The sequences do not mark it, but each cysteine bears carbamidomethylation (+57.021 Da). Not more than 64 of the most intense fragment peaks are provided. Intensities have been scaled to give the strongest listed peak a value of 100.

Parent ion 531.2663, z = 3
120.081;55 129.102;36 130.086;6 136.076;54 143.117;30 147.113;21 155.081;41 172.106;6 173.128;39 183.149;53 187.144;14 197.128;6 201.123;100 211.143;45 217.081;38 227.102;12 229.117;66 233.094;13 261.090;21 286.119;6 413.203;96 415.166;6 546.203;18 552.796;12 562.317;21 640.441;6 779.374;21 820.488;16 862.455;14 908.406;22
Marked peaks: y1 +K = 147.113, y3(2+) +LI = 187.144, y7 = 820.488, b2 +ME = 261.090, b4 +PG = 415.166, b5 +M = 546.203, y1-18 = 129.102, y1-17 = 130.086, a2 = 233.094, F immonium = 120.081
Potential peptides:
1. MEPGMPESFNVLIK, 0.90
Elemental formula: C71H114N16O21S2
Monoisotopic mass: 1590.7786 Da
Precursor mass error: -1.0 ppm
Share of listed intensity explained: 23%
Backbone bonds with an ion: 6 of 13
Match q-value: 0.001
Observed mass: 1590.777 Da

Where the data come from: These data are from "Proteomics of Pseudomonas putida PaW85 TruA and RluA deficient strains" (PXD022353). The sample derives from Pseudomonas putida KT2440. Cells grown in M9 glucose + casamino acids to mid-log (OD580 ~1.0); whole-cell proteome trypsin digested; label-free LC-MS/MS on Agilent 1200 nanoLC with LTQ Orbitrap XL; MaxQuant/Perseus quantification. Recorded for this sample: strain: PaW85 (KT2440 isogenic); material: whole cells; genotype: wild type; medium: M9 glucose + casamino acids; time: mid-log phase. Protease: trypsin. What were the spectra measured on? LTQ Orbitrap XL.